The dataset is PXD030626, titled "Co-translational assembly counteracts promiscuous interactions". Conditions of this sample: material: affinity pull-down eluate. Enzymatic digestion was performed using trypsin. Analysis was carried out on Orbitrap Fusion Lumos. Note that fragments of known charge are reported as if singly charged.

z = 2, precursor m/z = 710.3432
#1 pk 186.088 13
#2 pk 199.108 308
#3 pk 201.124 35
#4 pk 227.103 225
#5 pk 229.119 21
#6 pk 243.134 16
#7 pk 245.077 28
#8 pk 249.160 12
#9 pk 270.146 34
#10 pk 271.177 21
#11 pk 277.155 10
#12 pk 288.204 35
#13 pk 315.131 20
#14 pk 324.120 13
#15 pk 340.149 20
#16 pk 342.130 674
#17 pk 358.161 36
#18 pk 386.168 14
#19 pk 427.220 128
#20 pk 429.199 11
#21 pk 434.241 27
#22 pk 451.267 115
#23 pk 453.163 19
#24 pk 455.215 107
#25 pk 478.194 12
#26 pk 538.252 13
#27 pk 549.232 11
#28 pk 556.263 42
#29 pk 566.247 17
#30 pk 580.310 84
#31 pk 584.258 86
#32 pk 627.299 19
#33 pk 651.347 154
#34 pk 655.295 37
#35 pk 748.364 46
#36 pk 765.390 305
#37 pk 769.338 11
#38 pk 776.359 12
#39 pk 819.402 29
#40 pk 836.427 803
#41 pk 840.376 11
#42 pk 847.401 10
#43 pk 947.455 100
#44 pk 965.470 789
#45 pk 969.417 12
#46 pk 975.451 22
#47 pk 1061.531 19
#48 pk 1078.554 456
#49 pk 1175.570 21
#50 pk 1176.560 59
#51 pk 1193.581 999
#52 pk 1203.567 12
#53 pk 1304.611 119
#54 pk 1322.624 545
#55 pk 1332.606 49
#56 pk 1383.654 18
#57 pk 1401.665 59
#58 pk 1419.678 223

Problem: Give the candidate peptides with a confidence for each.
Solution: PEDLEANAEYIR - very high

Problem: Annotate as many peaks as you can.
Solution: 1193.581: y10, 836.427: y7, 965.470: y8, 342.130: b3, 1322.624: y11, 1078.554: y9, 199.108: a2, 765.390: y6, 227.103: b2, 1419.678: prec, 651.347: y5, 427.220: a4, 1304.611: y11-H2O, 451.267: y3, 455.215: b4, 947.455: y8-H2O, 584.258: b5, 580.310: y4, 1176.560: y10-NH3, 748.364: y6-NH3, 556.263: a5, 655.295: b6, 358.161: internal-EDL, 288.204: y2, 201.124: internal-DL-CO, 819.402: y7-NH3, 245.077: internal-ED, 434.241: y3-NH3, 1175.570: y10-H2O, 271.177: y2-NH3, 229.119: internal-DL, 340.149: internal-EDL-H2O, 315.131: internal-EAN, 627.299: a6, 1061.531: y9-NH3, 566.247: b5-H2O, 243.134: internal-LE, 386.168: internal-EANA, 324.120: b3-H2O, 186.088: internal-AN, 969.417: b9, 249.160: internal-YI-CO, 478.194: internal-NAEY, 429.199: internal-DLEA, 840.376: b8, 769.338: b7, 277.155: internal-YI

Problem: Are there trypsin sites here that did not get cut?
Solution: None.

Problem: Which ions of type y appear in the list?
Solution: y2, y3, y4, y5, y6, y7, y8, y9, y10 and y11.

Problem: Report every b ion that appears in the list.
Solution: b2, b3, b4, b5, b6, b7, b8 and b9.

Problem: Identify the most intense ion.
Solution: For m/z 1193.581, the assignment is y10: the last 10 residues (DLEANAEYIR), charge 1+.